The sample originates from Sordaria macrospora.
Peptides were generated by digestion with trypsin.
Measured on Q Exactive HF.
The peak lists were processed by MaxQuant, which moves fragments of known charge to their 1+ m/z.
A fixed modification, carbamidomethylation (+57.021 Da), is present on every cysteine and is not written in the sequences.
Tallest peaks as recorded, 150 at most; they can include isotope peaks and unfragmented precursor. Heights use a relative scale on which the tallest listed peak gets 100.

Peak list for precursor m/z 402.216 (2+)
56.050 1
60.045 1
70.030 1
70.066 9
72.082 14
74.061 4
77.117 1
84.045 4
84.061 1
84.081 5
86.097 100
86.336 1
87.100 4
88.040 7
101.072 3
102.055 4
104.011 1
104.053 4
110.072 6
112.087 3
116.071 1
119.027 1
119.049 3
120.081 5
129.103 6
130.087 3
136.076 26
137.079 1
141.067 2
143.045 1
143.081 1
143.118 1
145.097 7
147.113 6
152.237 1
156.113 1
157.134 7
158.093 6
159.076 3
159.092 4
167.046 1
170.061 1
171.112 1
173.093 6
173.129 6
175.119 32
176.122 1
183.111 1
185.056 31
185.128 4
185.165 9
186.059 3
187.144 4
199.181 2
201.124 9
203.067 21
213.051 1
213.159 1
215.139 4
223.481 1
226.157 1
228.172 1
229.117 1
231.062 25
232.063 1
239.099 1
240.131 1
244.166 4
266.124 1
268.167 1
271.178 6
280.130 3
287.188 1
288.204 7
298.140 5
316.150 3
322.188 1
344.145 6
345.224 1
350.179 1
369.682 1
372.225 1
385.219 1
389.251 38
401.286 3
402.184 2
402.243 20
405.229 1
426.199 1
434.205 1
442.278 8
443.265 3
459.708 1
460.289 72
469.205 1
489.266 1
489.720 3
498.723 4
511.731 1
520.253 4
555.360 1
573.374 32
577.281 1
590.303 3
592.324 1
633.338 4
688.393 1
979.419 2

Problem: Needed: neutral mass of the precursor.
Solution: 802.417 Da = 2 × (m/z − 1.00728).

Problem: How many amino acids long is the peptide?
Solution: Residues: 7.

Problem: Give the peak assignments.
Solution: 175.119 y1+ +R, 288.204 y2+ +L, 389.251 y3+ +T, 460.289 y4+ +A, 573.374 y5+ +L, 287.188 y5++, 231.062 b2+ +DD, 344.145 b3+ +L, 158.093 y1-NH3+, 271.178 y2-NH3+, 372.225 y3-NH3+, 442.278 y4-H2O+, 443.265 y4-NH3+, 555.360 y5-H2O+, 213.051 b2-H2O+, 88.040 a1+, 203.067 a2+, 316.150 a3+, 145.097 internal AT-CO, 157.134 internal LA-CO, 173.093 internal AT, 185.128 internal LA, 187.144 internal TL-CO, 201.124 internal DL-CO, 215.139 internal TL, 229.117 internal DL, 74.061 imm(T), 86.097 imm(L/I), 112.087 imm(R-NH3), 87.100 imm(L/I) isotope, 176.122 y1+ isotope, 232.063 b2+ isotope

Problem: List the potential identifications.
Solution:
1) DDLATLR, firm